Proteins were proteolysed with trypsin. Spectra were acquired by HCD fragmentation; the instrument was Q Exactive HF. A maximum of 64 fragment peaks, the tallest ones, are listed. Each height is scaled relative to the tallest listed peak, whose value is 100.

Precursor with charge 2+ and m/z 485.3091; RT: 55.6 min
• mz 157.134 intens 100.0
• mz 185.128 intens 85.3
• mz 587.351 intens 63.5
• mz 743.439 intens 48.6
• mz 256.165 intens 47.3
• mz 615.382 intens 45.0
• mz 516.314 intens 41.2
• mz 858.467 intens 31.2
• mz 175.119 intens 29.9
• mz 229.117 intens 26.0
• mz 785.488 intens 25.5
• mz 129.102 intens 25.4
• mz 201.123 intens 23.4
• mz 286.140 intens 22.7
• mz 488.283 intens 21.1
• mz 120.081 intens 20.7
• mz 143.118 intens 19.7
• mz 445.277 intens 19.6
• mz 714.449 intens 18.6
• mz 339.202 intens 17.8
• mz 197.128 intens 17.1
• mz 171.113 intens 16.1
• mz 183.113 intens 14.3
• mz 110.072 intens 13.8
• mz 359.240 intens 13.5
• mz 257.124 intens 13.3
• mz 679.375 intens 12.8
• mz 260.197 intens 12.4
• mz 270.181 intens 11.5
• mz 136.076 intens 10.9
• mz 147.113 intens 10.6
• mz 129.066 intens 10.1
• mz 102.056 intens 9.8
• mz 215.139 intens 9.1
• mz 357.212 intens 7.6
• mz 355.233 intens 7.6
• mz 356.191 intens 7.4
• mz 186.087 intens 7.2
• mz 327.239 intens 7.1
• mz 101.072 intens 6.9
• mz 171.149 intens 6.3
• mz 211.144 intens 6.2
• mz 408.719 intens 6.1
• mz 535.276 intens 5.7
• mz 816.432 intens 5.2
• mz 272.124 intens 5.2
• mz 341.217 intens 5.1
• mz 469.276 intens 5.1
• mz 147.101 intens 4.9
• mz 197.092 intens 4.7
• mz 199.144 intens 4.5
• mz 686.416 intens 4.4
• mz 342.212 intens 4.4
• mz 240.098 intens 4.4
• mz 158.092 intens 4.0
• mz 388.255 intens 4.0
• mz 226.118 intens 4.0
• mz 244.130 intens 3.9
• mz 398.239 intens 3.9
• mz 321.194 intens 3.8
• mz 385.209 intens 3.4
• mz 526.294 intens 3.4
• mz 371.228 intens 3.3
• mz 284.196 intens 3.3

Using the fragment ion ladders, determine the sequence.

The precursor at m/z 485.3091 with charge 2+ has a neutral mass of 968.604 Da.

We read the y series from the C-terminus, starting from water plus a proton (19.018):
y1 147.113: +128.095 = K
y2 260.197: +113.084 = L/I
y3 388.255: +128.058 = Q
y4 445.277: +57.022 = G
y5 516.314: +71.037 = A
y6 615.382: +99.068 = V
y7 714.449: +99.067 = V
y8 785.488: +71.039 = A
Whole peptide (MH+) minus the last y ion: 184.12 = maybe A + L/I; order not shown

From a start of one proton (1.007), the b ions read from the N-terminal end:
b2 185.128: +184.121 = maybe A + L/I; order not shown
b3 256.165: +71.037 = A
b4 355.233: +99.068 = V

Partial sequence: [184.121]AVVAGQLK. I and L are not distinguished.

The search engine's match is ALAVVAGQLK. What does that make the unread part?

Gap 184.121 -> AL (184.121)
The whole peptide comes to 968.602 Da, against 968.604 measured.

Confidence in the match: 99%
Fragment matches:
m/z 101.072: imm. Q
m/z 129.102: y1-H2O
m/z 147.113: y1
m/z 157.134: a2
m/z 185.128: b2
m/z 256.165: b3
m/z 257.124: internal AGQ
m/z 260.197: y2
m/z 270.181: internal AVV
m/z 284.196: internal LAV
m/z 327.239: a4
m/z 341.217: internal AVVA
m/z 355.233: b4
m/z 356.191: internal VAGQ
m/z 371.228: y3-NH3
m/z 388.255: y3
m/z 445.277: y4
m/z 516.314: y5
m/z 615.382: y6
m/z 714.449: y7
m/z 785.488: y8
Probable co-eluting peptide: LDGVVEIAR, charge 2, m/z 486.28; its peaks: y1 175.119, b2 229.117, b3 286.140, y3 359.240, b4 385.209, y4 488.283, y5 587.351, y6 686.416, y7 743.439, y8 858.467